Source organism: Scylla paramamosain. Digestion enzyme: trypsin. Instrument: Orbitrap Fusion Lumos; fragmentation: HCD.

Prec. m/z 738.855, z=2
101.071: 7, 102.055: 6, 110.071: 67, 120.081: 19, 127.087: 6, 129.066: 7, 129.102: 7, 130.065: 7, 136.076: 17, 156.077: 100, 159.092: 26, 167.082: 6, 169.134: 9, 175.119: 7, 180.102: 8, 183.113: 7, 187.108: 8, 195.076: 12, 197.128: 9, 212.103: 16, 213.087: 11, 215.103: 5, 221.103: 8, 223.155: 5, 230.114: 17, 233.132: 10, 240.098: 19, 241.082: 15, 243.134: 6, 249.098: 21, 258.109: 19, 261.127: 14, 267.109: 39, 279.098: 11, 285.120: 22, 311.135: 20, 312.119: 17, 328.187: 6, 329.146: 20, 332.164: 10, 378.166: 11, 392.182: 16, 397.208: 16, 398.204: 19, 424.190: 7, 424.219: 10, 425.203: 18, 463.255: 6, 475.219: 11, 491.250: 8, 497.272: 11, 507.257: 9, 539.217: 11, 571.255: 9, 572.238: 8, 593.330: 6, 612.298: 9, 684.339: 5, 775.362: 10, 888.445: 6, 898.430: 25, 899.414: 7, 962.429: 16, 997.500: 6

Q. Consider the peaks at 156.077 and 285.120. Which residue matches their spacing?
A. The residue matching the gap of 129.043 is glutamate (E), residue mass 129.043.

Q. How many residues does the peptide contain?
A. 12 amino acid residues.

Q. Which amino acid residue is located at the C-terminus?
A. H (histidine).

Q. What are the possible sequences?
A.
1. QEALM(ox)LYDVLEH (prob. 99%)

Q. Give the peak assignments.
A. a1 at 101.071, imm(E) at 102.055, imm(H) at 110.071, imm(Y) at 136.076, y1 at 156.077, int. DV-28 at 187.108, int. DV at 215.103, a2 at 230.114, int. LM(ox)-28 at 233.132, b2-18 at 240.098, b2-17 at 241.082, int. LE at 243.134, b2 at 258.109, int. LM(ox) at 261.127, y2-18 at 267.109, int. YD at 279.098, y2 at 285.120, b3-18 at 311.135, b3-17 at 312.119, int. DVL at 328.187, b3 at 329.146, int. ALM(ox) at 332.164, int. YDV at 378.166, int. LYD at 392.182, y3 at 398.204, int. M(ox)LY at 424.190, b4-18 at 424.219, b4-17 at 425.203, int. LYDV at 491.250, y4 at 497.272, int. M(ox)LYD at 539.217, b5-18 at 571.255, b5-17 at 572.238, y5 at 612.298, b6-18 at 684.339, y6 at 775.362, y7 at 888.445, b8-18 at 962.429